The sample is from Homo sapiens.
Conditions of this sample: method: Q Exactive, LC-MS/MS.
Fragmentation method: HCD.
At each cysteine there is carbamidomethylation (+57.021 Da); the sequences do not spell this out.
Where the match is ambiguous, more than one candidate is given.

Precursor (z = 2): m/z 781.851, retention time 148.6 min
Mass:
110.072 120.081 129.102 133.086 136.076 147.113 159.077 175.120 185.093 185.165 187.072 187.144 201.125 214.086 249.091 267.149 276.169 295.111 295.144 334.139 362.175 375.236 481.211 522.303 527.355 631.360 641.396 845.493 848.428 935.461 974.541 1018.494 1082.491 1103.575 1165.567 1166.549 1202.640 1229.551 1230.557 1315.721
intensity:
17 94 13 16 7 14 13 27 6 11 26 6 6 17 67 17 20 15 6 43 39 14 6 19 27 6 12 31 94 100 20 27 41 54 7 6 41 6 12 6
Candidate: GEFFM[Oxidation]SPNDFVTR
Probability: 0.99
Alternative assignments: none
Modified residues: oxidation on M5
Theoretical neutral mass: 1561.6871 Da
Backbone bonds with an ion: 9 of 12
Precursor neutral mass: 1561.687 Da
Order taken from the database: G1-E2, P7-D9
Peak assignments:
ion	m/z
y1	175.12
y2	276.17
y3	375.24
y4	522.30
y7	848.43
y8	935.46
y9	1082.49
y10	1229.55
b2	187.07
b3	334.14
b4	481.21
y9-CH4SO	1018.49
y10-CH4SO	1165.57
a2	159.08
int(SP)	185.09
int(VT)	201.13
int(FF-CO)	267.15
int(FM[Oxidation])	295.11
int(FF)	295.14
int(DFV)	362.18
F immonium	120.08